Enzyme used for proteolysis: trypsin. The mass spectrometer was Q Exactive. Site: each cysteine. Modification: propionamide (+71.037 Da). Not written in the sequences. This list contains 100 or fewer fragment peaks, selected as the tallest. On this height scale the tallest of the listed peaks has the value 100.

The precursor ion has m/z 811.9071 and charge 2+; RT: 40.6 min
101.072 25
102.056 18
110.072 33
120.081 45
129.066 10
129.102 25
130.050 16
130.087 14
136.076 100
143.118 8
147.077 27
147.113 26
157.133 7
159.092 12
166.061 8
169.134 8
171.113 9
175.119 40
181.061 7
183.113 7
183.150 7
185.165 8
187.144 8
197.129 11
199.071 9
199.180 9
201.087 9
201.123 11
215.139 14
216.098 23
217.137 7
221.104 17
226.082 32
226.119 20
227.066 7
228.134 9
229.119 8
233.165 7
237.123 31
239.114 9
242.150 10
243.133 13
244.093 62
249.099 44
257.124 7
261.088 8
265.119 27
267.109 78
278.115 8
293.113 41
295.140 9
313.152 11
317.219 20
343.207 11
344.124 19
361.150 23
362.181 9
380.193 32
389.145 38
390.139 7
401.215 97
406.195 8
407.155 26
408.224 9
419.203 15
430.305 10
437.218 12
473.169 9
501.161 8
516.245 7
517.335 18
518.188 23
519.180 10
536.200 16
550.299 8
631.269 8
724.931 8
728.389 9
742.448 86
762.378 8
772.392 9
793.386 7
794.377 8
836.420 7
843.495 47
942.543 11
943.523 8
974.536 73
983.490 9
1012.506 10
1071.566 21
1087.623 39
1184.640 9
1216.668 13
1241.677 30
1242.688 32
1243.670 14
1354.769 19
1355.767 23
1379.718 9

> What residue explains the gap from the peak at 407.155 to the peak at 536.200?
Between the peaks lies a gap of 129.045, matching glutamate (E), for which the residue mass is 129.043.

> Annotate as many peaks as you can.
147.113 y1, 317.219 y3, 430.305 y4, 517.335 y5, 742.448 y7, 843.495 y8, 974.536 y9, 1087.623 y10, 1216.668 y11, 1379.718 y12, 244.093 b2, 407.155 b3, 536.200 b4, 129.102 y1-H2O, 130.087 y1-NH3, 226.082 b2-H2O, 227.066 b2-NH3, 389.145 b3-H2O, 518.188 b4-H2O, 631.269 b5-H2O, 102.056 a1, 216.098 a2, 295.140 internal PQS-H2O, 313.152 internal PQS, 406.195 internal YEI, 101.072 immonium Q, 136.076 immonium Y

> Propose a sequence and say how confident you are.
ENYEIMTPQSIGLK
Chance of being right: 99%
Other contenders: -

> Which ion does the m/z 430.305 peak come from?
m/z 430.305 is identified as y4, representing the last 4 residues (IGLK), charge 1+.

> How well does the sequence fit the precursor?
m/z (calc) = 811.9084; error = -1.5 ppm.

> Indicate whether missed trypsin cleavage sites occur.
It has none.

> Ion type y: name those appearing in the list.
y1, y3, y4, y5, y7, y8, y9, y10, y11 and y12.